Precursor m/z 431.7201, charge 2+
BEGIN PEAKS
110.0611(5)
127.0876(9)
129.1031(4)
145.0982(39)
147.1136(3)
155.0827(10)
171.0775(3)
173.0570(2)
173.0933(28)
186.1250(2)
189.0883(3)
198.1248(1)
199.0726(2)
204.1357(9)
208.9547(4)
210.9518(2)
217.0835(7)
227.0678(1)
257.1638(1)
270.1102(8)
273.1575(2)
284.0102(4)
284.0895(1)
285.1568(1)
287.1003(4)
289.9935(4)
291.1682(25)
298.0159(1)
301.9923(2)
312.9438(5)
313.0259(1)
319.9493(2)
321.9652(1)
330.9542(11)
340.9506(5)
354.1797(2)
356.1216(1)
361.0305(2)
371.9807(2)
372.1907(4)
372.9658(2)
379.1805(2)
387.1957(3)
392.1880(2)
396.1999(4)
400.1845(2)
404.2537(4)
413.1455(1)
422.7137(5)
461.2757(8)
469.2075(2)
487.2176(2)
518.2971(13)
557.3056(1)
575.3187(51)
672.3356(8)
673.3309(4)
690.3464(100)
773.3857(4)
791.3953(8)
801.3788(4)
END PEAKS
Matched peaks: {"147.1136": "y1", "204.1357": "y2", "291.1682": "y3", "404.2537": "y4", "461.2757": "y5", "518.2971": "y6", "575.3187": "y7", "690.3464": "y8", "791.3953": "y9", "396.1999": "y9 2+", "173.0933": "b2", "129.1031": "y1-H2O", "186.1250": "y2-H2O", "273.1575": "y3-H2O", "557.3056": "y7-H2O", "672.3356": "y8-H2O", "773.3857": "y9-H2O", "387.1957": "y9-H2O 2+", "155.0827": "b2-H2O", "270.1102": "b3-H2O", "145.0982": "a2", "422.7137": "parent-H2O 2+", "173.0570": "int(DG)", "189.0883": "int(TD-CO)", "199.0726": "int(TD-H2O)", "217.0835": "int(TD)", "285.1568": "int(GGGL)", "287.1003": "int(DGGG)"}
Peptide: ATDGGGLSGK
Estimated confidence: almost certain
Also possible: none
Calculated monoisotopic mass: 861.4192 Da
Observed mass: 861.426 Da
Residues the ladder does not order: none

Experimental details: Material from Homo sapiens was analysed. The peptides come from proteins digested with trypsin. The fragmentation method was HCD.